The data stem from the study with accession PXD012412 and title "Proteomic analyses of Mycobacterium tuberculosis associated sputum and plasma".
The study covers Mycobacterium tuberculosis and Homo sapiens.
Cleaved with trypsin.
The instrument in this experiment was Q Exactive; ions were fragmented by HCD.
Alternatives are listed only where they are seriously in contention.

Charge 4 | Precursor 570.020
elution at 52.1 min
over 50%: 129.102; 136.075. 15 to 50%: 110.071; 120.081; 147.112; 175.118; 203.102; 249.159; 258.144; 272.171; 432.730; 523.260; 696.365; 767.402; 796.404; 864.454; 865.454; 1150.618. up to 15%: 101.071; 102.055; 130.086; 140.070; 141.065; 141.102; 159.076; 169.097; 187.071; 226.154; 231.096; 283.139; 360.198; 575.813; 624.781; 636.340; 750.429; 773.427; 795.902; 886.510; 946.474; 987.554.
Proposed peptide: ADDGCPKPPEIAHGYVEHSVR [uncertain]
Observed mass: 2276.051 Da
Annotated peaks: imm E 102.055 | imm H 110.071 | imm Y 136.075 | a2 159.076 | y1 175.118 | b2 187.071 | y14(2+) 795.902 | y14(2+)+i 796.404 | y8 946.474